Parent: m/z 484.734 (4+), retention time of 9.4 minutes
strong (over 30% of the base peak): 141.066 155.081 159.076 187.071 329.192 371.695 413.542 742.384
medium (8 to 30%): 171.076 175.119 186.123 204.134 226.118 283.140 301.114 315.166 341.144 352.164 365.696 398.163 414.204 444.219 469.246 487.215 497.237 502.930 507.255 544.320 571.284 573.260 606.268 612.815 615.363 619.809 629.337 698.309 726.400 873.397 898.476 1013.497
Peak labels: 175.12 = y1 +R | 329.19 = y3 +GP | 444.22 = y4 +D | 629.34 = y6 +GK | 742.38 = y7 +P[Oxidation] | 371.70 = y7 2+ | 898.48 = y9 +GV | 1013.50 = y10 +D | 507.26 = y10 2+ | 571.28 = y12 2+ +GA | 619.81 = y13 2+ +P | 413.54 = y13 3+ | 487.22 = b5 | 698.31 = b8 +PGG | 283.14 = b3-H2O | 341.14 = b4-NH3 | 171.08 = b4-NH3 2+ | 155.08 = int PG | 159.08 = int GE-CO | 186.12 = int KG | 187.07 = int GE | 226.12 = int PGA | 301.11 = int GADG | 315.17 = int KGE | 398.16 = int PGADG | 497.24 = int PGADGV
Proposed sequence: GDKGEPGGPGADGVP[Oxidation]GKDGPR
Confidence: 90%
Share of listed intensity explained: 77% | Bonds covered: 10 of 20 | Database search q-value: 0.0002 | Protein match: Collagen alpha-1(III) chain (COL3A1, P02461) | Residues: 741-761 | Order not shown by the fragments: G1-E5, P6-G8, G10-A11, G13-V14, G16-K17, G19-P20

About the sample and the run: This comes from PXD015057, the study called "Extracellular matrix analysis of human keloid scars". Sample organism: Homo sapiens. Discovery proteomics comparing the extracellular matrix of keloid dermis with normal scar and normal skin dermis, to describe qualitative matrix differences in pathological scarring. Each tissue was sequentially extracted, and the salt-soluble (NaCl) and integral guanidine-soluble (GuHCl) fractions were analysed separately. Recorded for this sample: material: dermis (de-epithelialized skin); extract: 4 M guanidine hydrochloride (integral ECM fraction). enzyme=trypsin. The instrument in this experiment was Q Exactive.